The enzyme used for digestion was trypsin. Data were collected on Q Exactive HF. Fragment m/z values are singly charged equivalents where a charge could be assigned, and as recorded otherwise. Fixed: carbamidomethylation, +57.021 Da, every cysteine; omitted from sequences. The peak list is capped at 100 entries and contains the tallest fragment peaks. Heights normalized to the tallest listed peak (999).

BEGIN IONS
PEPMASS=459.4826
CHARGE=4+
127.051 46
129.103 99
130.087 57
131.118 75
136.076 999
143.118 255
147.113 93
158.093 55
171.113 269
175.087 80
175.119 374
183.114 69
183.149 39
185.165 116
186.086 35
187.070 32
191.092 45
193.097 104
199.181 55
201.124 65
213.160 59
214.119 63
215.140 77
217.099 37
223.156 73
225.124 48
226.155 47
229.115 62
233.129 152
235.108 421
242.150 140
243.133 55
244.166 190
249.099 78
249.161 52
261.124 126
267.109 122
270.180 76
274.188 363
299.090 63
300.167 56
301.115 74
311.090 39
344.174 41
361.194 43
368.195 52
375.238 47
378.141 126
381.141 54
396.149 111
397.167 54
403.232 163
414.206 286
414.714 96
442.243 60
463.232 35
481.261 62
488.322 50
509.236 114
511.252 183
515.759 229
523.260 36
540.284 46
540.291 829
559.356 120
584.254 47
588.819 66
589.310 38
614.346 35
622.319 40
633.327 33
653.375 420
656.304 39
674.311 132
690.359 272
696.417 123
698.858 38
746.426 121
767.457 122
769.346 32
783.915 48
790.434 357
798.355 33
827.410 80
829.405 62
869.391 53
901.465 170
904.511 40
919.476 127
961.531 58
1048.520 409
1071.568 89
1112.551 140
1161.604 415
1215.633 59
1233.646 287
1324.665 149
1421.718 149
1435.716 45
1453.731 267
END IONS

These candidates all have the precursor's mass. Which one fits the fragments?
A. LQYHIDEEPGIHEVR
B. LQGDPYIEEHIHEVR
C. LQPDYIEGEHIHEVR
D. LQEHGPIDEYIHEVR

Choose B, LQGDPYIEEHIHEVR.

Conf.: 0.99
Peak identities: imm. Y = 136.076, y1-NH3 = 158.093, y1 = 175.119, int QG = 186.086, int IE-CO = 215.140, b2-NH3 = 225.124, int PY-CO = 233.129, b2 = 242.150, int IE = 243.133, int EH-H2O = 249.099, int PY = 261.124, int EH = 267.109, y2 = 274.188, int QGD = 301.115, y3 = 403.232, int IEEH = 509.236, b5 = 511.252, y8-H2O²⁺ = 515.759, y4-NH3 = 523.260, y4 = 540.291, y5 = 653.375, b6-H2O = 656.304, b6 = 674.311, y6 = 790.434, y7-H2O = 901.465, y7 = 919.476, y8 = 1048.520, y9 = 1161.604, y10 = 1324.665, y11 = 1421.718